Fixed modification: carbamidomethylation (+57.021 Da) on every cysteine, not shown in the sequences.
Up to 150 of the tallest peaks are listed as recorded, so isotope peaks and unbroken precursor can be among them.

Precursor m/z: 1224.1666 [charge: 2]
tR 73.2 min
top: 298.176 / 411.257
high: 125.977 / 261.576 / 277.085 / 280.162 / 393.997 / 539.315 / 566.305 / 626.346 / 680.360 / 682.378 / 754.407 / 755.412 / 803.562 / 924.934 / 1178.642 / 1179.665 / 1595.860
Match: [Delta:H(2)C(2)]-ISALQSAGVVVSMSPAQLGTTIYK
Assignment confidence: 0.40
Close rivals: anything else (prob. 0.60)
Matched peaks:
b3-H2O 280.16
b3 298.18
b4 411.26
b5 539.32
b6 626.35
b7-NH3 680.36
y6 682.38
b8 754.41
b8 M+1 755.41
y11 1178.64

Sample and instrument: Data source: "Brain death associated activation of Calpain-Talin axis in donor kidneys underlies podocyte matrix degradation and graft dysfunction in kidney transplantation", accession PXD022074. The sample analysed here came from Homo sapiens. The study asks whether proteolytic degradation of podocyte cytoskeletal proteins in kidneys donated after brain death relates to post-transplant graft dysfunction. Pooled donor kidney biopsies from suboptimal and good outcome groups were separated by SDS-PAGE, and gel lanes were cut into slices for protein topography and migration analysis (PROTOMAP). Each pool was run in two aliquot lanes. Sample conditions: run type: fraction series; material: kidney cortex biopsy, pooled; fraction: gel slice 17. Proteolysis was carried out with trypsin. The measurements were made on Q Exactive HF.